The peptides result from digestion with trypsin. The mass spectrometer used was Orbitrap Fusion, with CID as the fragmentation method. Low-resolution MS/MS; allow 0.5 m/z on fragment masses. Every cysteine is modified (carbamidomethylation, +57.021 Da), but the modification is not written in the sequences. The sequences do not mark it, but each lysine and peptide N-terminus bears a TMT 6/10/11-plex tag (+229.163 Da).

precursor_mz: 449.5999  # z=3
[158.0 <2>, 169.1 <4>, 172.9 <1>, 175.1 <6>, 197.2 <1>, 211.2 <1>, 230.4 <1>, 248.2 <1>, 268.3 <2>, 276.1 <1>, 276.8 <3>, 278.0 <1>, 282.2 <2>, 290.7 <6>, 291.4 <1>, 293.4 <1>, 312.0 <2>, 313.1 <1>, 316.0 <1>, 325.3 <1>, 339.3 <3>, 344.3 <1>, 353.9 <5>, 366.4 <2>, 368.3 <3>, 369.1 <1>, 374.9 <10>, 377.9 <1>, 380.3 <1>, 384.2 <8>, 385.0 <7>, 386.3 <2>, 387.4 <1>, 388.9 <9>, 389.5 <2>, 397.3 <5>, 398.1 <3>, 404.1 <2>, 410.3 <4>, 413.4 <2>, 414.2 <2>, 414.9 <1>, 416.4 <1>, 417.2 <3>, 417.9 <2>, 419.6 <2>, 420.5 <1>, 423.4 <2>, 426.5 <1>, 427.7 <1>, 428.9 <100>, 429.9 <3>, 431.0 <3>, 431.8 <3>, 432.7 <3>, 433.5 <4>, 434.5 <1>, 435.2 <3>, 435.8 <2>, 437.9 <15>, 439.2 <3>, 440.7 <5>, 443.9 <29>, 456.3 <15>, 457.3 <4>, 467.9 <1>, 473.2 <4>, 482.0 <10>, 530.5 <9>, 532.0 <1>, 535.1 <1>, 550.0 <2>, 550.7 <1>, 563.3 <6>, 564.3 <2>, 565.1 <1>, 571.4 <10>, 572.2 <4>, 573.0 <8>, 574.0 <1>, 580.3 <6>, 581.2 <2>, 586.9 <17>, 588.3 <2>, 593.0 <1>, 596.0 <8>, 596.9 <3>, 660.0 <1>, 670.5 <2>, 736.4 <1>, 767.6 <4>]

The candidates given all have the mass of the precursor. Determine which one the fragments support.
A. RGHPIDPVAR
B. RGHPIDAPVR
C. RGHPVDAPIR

Candidate C, RGHPVDAPIR.

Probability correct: 99%
Fragment assignments: 175.1 [y1+]; 290.7 [b3++]; 339.3 [b4++]; 368.3 [y3-NH3+]; 384.2 [y7++]; 386.3 [b1+]; 388.9 [b5++]; 456.3 [y4+]; 457.3 [y4+ iso1]; 482.0 [b7++]; 530.5 [b8++]; 563.3 [b3-NH3+]; 564.3 [b3-NH3+ iso1]; 571.4 [y5+]; 572.2 [y5+ iso1]; 580.3 [b3+]; 581.2 [b3+ iso1]; 586.9 [b9++]; 767.6 [y7+]